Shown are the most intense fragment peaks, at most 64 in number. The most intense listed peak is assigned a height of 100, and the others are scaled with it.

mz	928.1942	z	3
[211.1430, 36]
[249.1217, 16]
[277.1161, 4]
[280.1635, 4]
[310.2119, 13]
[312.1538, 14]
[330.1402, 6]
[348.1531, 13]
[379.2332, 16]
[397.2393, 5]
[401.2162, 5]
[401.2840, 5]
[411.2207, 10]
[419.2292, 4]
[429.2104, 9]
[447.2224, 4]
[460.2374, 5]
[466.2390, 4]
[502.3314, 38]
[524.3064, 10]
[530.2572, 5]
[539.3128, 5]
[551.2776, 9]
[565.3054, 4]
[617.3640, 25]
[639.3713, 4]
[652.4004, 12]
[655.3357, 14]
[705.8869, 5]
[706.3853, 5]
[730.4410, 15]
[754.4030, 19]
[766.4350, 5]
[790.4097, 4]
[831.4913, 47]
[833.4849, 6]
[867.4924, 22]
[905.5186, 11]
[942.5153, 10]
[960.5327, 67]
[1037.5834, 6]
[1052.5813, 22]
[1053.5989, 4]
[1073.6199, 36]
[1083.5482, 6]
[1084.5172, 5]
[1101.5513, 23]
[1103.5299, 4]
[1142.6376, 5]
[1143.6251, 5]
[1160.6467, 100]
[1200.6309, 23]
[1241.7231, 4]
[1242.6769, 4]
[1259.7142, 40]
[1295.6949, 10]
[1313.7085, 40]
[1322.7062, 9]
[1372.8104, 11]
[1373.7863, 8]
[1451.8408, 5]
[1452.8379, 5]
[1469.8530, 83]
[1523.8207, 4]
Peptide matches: {"EFAVTNKPVDVLPLVSLETLDTILR": "99%"}
Mods: none; Precursor mass error: +2.9 ppm; Share of listed intensity explained: 81%; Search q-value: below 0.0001; Protein's organism: Mytilus edulis; Residues whose order the peaks leave open: E1-F2, T5-K7, P8-D10, I23-R25
Fragment annotation:
internal-LP: 211.1430
a2+: 249.1217
b2+: 277.1161
internal-VLP: 310.2119
internal-PVD: 312.1538
b3-H2O+: 330.1402
b3+: 348.1531
y3+: 401.2840
internal-PVDV: 411.2207
a4+: 419.2292
b4-H2O+: 429.2104
b4+: 447.2224
y4+: 502.3314
internal-PVDVL: 524.3064
b5-H2O+: 530.2572
b10++: 551.2776
y5+: 617.3640
internal-PLVSLE: 639.3713
b13++: 705.8869
b13++ isotope: 706.3853
y6+: 730.4410
b7+: 790.4097
y7+: 831.4913
y8-H2O+: 942.5153
y8+: 960.5327
y9+: 1073.6199
b10-H2O+: 1083.5482
b10-NH3+: 1084.5172
b10+: 1101.5513
y10-H2O+: 1142.6376
y10-NH3+: 1143.6251
y10+: 1160.6467
b11+: 1200.6309
y11-H2O+: 1241.7231
y11-NH3+: 1242.6769
y11+: 1259.7142
b12-H2O+: 1295.6949
b12+: 1313.7085
y12+: 1372.8104
y13-H2O+: 1451.8408
y13-NH3+: 1452.8379
y13+: 1469.8530
b14+: 1523.8207

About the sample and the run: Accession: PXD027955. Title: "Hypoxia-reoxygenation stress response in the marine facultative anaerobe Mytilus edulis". Sampled organism(s): Mytilus edulis. Sample conditions: material: digestive gland mitochondria; extract: phosphoprotein enrichment; treatment: normoxic control. Protein cleavage by trypsin. Instrument of acquisition: Q Exactive.